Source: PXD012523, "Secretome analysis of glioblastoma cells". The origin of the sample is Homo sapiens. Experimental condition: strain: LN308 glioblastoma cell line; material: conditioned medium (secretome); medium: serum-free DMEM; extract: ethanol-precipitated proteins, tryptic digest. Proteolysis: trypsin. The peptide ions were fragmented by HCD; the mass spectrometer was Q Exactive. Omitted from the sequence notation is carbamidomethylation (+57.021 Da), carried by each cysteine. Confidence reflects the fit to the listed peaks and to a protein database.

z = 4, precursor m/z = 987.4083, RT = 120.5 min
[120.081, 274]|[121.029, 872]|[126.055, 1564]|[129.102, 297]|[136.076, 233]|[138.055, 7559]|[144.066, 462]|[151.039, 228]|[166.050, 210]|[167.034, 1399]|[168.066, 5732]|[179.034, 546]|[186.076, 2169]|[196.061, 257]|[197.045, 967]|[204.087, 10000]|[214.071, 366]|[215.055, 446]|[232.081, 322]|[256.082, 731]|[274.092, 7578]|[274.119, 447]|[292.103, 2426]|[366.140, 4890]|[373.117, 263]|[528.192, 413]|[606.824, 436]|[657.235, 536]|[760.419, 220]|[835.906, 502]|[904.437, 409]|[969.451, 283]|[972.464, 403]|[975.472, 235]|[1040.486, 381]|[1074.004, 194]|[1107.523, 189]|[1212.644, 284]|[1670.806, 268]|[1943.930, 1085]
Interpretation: LCPDCPLLAPLN[Glycan:HexNAc4Hex5NeuAc2]DSR isolated at M+1
How sure: high
Modifications: an N-glycan of composition HexNAc4Hex5NeuAc2 on N12 | Formula: C157H257N27O85S2 | Monoisotopic mass: 3944.6059 Da | Intensity explained: 80% | Bonds covered: 3 of 14 | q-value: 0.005 | From protein: Alpha-2-HS-glycoprotein (AHSG, P12763) | Location: 145-159 | Neutral mass: 3945.604 Da (M+1 peak) | Residues whose order the peaks leave open: L1-C2, P3-L8, P10-R15
Peak labels:
- 274.119: b2
- 969.451: b8
- 1040.486: b9
- 138.055: HexNAc fragment
- 144.066: HexNAc fragment
- 168.066: HexNAc-2H2O
- 186.076: HexNAc-H2O
- 204.087: HexNAc
- 274.092: NeuAc-H2O
- 292.103: NeuAc
- 366.140: HexHexNAc
- 528.192: Hex2HexNAc
- 657.235: HexHexNAcNeuAc
- 972.464: Y1^2+
- 1074.004: Y2^2+
- 1943.930: Y1
- 373.117: int. CPD